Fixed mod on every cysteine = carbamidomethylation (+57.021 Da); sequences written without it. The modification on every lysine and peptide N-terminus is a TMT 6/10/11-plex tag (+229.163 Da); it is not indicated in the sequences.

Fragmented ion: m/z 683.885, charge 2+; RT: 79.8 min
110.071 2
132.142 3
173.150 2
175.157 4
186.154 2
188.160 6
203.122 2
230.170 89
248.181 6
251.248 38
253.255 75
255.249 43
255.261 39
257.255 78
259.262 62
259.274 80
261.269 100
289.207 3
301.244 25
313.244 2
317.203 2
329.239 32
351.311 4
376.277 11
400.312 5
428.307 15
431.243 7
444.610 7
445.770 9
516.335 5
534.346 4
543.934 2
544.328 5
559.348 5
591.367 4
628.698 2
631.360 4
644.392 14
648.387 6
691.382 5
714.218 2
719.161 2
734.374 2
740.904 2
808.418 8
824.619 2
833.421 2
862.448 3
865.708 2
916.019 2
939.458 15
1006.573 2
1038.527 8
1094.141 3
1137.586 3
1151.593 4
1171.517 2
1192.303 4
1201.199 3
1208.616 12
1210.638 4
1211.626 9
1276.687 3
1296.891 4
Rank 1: VVMCGGGTK
Conf.: confident, 99%
PTMs: only the fixed ones
Chemical formula: C52[13C]8H105N13[15N]2O16S2
Calculated mass: 1365.7514 Da
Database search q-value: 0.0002
From protein: Heat shock 70 kDa protein 14 (MGAL_10B010577, A0A8B6HDA8)
Taxon: Mytilus galloprovincialis
Observed mass: 1365.755 Da
Order taken from the database: G7-T8
Peak annotations: {"230.170": "intact tag", "301.244": "a1", "329.239": "b1", "376.277": "y1", "400.312": "a2", "428.307": "b2", "516.335": "y3-H2O", "534.346": "y3", "559.348": "b3", "591.367": "y4", "631.360": "y5-NH3", "648.387": "y5", "808.418": "y6", "833.421": "b6", "939.458": "y7", "1038.527": "y8"}

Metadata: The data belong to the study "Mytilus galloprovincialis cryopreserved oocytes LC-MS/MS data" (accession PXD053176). The sample was prepared from Mytilus galloprovincialis. Sample details: material: oocytes; multiplexed conditions: seawater control, DMSO 1.5 M, ethylene glycol 1.5 M, each cryoprotectant with flash freezing or monitored slow freezing; fraction: 7. Enzyme: trypsin. Data acquired on LTQ Orbitrap Elite.